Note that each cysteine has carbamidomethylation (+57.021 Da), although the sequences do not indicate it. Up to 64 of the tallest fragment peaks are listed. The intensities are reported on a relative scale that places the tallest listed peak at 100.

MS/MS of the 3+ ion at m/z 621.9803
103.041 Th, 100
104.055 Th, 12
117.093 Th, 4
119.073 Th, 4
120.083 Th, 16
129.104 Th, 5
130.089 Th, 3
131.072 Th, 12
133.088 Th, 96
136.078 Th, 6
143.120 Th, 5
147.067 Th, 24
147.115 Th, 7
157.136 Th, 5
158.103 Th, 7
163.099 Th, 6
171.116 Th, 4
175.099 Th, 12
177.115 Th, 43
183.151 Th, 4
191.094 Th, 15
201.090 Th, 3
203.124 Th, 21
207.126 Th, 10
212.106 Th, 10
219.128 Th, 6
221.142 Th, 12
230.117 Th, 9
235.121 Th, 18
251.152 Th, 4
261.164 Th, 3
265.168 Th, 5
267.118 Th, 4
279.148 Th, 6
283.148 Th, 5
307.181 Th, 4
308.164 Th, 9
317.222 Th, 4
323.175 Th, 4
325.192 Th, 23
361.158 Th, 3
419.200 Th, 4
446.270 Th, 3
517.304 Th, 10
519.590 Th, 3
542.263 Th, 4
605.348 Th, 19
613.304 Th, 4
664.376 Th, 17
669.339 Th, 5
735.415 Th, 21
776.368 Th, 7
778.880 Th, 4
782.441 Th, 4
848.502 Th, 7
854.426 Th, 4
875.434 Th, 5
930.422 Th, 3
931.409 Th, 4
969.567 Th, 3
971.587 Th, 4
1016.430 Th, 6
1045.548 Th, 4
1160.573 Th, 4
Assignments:
* 147.12 = y1
* 542.26 = y4
* 613.30 = y5
* 776.37 = y6
* 875.43 = y7
* 1045.55 = y9
* 1160.57 = y10
* 129.10 = y1-H2O
* 130.09 = y1-NH3
* 203.12 = a2
* 104.06 = M immonium
* 136.08 = Y immonium
Top hit: MVTQMLN(+0.98)GIVYAHEEK
Estimated probability: 90%
Modified residues: deamidation on N7; Mass error: +15.2 ppm; Bonds covered: 7 of 15; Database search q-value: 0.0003; From protein: DhaKLM operon coactivator DhaQ (CKN69_02435, A0A7Z8CZH8); Protein positions: 11-26; Observed mass: 1862.919 Da

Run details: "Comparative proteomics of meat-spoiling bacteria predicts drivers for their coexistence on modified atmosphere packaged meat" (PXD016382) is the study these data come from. Recorded for this sample: material: bacterial cells; medium: meat simulation medium; time: exponential growth phase. Protease: trypsin. Fragment spectra were generated by HCD and measured on Q Exactive HF-X.